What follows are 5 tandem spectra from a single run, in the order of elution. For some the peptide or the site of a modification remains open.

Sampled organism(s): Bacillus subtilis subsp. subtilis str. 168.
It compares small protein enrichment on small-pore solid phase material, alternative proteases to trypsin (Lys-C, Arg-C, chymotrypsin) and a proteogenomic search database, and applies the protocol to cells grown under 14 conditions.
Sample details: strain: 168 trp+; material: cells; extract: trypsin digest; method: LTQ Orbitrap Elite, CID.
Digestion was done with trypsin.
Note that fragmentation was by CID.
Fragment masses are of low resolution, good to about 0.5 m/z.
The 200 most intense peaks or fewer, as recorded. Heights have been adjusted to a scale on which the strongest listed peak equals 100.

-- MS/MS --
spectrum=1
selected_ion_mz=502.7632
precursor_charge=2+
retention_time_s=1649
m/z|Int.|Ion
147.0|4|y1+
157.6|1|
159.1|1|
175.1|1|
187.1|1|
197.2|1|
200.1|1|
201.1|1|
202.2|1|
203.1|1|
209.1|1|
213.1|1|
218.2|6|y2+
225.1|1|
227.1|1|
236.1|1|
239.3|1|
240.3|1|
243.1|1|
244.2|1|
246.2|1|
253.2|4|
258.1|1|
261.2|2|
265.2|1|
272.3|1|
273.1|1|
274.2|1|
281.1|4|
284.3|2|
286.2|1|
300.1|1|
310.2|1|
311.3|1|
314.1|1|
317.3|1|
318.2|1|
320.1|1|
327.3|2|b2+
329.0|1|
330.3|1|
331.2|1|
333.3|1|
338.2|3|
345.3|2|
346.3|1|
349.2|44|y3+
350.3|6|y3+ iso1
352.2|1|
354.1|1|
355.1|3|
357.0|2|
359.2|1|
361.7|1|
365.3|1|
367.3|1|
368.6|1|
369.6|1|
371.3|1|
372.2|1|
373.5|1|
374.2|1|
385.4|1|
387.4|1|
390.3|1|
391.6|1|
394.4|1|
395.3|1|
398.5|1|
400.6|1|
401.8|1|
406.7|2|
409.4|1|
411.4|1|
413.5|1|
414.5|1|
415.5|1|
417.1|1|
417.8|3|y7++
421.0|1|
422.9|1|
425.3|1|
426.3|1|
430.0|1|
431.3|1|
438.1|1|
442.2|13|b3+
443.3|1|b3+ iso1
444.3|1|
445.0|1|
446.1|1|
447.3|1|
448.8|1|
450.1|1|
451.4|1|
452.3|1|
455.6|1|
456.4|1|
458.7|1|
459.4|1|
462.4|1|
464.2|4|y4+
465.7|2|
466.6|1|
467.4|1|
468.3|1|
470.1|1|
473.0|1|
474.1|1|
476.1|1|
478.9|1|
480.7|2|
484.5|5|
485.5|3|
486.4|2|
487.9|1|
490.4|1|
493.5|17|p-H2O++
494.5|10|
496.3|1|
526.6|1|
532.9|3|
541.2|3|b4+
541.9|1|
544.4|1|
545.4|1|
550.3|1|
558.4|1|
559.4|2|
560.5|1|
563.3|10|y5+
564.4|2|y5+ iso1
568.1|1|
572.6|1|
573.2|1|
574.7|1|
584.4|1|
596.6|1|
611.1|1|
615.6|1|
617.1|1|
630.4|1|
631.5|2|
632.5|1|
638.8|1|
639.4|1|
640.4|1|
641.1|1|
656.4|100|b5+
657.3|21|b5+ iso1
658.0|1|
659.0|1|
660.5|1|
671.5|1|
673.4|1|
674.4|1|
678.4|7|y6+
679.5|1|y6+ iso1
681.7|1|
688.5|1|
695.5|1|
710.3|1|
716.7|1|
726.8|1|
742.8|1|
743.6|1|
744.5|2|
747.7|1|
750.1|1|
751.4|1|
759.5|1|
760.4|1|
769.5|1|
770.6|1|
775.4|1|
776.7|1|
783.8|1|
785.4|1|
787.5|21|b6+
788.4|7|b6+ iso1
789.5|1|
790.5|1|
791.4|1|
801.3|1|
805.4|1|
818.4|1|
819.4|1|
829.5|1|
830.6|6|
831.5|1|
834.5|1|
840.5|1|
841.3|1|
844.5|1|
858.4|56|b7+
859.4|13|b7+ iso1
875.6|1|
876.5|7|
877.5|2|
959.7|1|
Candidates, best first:
  [Carbamidomethyl]-IRDVDMAK: 0.85

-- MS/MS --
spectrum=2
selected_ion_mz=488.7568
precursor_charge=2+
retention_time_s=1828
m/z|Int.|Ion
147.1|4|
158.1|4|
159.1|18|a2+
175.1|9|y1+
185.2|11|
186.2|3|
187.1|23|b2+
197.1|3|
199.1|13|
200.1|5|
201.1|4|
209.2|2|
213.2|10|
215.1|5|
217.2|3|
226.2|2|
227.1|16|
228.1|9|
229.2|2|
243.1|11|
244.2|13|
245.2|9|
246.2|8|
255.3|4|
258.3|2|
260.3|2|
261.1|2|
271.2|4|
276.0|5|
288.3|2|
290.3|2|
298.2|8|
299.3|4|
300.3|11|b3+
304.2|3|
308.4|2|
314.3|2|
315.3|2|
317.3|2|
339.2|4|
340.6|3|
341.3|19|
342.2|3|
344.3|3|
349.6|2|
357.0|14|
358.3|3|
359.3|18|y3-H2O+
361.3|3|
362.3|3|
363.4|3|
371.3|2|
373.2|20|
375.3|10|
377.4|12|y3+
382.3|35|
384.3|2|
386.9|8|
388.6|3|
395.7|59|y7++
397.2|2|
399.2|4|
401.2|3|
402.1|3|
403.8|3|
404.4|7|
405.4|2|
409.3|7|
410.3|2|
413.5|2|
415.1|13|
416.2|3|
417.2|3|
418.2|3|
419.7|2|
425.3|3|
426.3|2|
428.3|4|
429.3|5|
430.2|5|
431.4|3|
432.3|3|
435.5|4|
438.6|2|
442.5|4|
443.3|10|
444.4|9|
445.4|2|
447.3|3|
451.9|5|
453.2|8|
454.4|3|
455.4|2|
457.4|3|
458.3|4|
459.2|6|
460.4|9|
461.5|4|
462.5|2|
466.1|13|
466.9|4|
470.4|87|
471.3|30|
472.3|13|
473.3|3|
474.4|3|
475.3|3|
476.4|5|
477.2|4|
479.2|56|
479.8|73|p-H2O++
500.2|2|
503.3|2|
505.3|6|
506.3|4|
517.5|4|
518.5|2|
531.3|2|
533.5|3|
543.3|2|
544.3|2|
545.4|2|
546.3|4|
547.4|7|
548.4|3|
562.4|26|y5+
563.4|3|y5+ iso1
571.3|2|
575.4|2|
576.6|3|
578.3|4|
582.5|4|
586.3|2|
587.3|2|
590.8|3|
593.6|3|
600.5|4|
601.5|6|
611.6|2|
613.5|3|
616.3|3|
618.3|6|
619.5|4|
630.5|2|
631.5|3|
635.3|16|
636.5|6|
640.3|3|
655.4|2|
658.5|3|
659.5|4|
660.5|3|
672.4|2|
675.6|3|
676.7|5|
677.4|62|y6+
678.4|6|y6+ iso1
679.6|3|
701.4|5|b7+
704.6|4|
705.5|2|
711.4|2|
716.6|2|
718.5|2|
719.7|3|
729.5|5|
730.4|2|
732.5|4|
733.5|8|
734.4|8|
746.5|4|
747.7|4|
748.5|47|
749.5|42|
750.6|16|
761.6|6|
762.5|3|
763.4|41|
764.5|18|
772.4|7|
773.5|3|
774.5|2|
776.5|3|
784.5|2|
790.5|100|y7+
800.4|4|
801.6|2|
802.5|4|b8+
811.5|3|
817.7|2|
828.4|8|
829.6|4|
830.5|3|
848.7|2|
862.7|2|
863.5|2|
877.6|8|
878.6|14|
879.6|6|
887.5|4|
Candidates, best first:
  SVLN[Deamidated]GQTTR: 0.98

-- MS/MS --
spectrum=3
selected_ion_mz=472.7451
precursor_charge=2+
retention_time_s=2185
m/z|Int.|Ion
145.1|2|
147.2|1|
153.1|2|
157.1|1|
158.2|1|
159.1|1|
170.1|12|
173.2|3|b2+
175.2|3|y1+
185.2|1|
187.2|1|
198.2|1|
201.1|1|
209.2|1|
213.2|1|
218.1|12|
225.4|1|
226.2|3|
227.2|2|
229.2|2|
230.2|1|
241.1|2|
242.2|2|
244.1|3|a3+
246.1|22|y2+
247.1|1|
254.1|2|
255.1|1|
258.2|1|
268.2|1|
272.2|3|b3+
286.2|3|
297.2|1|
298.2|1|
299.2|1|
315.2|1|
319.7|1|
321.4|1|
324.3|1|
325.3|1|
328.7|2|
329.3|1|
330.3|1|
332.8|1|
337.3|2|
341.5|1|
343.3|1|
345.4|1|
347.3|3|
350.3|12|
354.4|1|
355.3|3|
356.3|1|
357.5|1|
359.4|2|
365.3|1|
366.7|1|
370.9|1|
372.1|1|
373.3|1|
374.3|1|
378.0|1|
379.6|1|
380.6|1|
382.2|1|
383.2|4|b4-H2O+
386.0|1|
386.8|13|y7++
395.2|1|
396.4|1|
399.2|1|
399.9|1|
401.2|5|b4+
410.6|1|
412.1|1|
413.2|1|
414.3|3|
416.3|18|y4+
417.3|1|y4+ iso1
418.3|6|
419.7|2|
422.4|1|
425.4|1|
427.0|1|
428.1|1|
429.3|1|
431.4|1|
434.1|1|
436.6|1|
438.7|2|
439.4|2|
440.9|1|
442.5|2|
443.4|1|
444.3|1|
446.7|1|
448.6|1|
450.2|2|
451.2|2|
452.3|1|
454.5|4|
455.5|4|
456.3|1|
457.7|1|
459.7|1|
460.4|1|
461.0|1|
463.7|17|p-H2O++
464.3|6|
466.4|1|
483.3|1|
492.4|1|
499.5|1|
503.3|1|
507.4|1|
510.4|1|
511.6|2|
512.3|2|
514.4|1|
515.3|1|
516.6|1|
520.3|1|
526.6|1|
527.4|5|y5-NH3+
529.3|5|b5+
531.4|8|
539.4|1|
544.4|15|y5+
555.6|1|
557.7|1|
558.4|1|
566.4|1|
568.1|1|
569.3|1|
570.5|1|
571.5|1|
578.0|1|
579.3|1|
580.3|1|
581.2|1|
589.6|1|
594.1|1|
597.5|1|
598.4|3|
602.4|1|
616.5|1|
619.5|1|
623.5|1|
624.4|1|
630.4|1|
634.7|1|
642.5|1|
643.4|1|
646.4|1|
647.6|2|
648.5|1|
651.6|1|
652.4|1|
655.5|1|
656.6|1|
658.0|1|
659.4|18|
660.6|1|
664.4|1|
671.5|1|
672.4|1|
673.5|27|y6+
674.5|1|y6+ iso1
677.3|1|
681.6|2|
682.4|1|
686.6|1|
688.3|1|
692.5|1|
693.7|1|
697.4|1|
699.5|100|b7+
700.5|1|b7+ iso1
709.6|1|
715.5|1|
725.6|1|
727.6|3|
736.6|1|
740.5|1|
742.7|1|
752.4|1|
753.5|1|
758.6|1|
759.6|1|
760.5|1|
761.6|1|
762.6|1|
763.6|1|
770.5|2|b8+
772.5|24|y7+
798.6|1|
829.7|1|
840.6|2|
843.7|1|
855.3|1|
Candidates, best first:
  N[Deamidated]GVEQGLAR: 0.98

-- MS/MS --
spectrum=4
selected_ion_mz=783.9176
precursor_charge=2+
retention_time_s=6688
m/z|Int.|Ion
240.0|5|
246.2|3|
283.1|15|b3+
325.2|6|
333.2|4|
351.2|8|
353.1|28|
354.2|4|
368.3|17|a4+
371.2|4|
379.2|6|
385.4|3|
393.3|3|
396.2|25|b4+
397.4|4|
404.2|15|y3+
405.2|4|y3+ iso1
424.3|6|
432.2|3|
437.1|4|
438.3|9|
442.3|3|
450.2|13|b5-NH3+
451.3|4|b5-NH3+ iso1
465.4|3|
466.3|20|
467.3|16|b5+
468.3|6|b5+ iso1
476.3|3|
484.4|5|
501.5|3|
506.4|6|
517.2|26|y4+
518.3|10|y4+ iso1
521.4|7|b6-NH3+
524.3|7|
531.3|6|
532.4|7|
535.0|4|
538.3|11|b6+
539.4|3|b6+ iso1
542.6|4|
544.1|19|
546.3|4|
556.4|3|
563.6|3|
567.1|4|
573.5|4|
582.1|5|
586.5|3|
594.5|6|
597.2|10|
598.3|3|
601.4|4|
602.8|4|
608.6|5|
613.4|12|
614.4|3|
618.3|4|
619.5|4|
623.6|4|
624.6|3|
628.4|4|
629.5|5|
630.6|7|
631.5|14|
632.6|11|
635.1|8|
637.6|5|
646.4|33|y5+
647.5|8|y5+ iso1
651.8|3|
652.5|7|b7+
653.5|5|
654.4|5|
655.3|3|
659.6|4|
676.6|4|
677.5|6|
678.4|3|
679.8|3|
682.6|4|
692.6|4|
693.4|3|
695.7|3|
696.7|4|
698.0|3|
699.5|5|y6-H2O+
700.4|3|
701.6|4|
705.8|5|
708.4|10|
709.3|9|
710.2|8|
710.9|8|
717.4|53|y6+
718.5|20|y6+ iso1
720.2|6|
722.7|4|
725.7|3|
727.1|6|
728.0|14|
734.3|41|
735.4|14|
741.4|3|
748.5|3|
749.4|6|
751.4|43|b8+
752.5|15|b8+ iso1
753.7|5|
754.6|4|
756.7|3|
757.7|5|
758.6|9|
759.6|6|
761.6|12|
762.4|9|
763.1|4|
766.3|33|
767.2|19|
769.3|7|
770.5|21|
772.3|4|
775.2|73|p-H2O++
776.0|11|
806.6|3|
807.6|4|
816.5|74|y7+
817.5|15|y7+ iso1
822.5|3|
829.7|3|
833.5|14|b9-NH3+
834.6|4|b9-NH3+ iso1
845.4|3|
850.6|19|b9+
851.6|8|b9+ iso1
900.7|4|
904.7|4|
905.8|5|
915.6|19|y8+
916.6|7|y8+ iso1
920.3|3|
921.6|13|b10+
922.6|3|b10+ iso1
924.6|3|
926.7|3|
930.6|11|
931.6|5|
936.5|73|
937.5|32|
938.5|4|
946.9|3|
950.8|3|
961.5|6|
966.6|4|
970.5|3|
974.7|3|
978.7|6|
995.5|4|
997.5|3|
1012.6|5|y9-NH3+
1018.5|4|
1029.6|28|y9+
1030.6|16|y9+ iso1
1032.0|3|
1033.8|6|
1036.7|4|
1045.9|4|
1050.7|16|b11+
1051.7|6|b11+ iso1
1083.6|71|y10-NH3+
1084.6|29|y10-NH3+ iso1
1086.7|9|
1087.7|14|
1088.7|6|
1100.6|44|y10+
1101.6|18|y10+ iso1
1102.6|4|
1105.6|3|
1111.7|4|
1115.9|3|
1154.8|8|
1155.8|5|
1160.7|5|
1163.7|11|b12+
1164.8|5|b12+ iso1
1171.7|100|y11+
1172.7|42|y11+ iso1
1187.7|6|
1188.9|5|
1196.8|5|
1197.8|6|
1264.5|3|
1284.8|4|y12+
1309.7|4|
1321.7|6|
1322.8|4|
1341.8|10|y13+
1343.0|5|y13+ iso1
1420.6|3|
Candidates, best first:
  [Delta:H(2)C(2)]-QAGIAANVVAEINDR: 0.80

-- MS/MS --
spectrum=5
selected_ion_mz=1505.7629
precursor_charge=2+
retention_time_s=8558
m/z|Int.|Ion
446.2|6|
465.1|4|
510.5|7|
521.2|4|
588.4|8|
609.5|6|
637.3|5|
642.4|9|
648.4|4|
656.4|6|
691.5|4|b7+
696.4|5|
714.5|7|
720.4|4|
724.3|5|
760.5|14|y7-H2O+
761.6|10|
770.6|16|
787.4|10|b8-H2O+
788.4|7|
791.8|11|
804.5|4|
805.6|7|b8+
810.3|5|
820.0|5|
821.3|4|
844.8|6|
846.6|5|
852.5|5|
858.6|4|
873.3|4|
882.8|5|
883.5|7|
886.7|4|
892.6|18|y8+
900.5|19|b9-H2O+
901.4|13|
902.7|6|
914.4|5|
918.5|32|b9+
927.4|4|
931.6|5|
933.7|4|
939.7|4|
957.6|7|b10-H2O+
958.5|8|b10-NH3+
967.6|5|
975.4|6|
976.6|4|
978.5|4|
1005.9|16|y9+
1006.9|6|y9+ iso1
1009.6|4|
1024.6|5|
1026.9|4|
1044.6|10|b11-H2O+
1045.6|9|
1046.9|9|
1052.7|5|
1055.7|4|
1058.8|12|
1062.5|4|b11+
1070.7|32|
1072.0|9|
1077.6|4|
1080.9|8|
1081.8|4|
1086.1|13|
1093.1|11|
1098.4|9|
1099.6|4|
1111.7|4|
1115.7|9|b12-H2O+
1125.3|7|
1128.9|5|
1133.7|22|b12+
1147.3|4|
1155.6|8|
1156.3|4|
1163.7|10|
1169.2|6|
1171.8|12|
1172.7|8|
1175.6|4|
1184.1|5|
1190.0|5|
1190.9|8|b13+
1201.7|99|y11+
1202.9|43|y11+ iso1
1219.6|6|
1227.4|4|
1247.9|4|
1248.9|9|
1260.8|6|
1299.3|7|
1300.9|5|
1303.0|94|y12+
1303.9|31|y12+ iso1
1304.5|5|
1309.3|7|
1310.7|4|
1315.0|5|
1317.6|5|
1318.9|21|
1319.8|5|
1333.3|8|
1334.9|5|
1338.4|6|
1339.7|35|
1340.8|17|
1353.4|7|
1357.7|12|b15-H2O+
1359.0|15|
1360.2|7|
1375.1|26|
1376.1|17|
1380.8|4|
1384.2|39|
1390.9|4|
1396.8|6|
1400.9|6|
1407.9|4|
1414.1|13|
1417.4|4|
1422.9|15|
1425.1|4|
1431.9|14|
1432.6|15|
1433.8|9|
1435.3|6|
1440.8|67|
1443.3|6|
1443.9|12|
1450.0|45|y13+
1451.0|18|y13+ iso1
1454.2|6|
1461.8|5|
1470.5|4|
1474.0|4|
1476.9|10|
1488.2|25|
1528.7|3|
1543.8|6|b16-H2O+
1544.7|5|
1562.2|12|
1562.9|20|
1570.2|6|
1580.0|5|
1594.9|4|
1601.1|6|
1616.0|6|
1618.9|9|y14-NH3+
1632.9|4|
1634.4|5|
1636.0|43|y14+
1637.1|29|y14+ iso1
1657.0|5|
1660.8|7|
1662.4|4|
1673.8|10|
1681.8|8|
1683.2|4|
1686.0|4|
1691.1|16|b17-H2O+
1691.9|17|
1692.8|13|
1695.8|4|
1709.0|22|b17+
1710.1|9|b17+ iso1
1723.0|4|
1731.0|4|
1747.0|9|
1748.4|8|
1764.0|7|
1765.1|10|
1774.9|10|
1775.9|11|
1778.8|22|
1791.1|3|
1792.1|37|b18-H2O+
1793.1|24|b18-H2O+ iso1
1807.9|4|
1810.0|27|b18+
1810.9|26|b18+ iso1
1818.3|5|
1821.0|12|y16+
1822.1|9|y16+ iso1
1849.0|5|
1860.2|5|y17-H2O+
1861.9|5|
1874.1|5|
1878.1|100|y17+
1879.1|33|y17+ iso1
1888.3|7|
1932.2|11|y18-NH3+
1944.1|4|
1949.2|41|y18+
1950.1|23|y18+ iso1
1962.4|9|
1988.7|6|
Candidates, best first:
  GASC[Carbamidomethyl]TITNIGSAGGQWFTPVINHPEVAIL: 0.90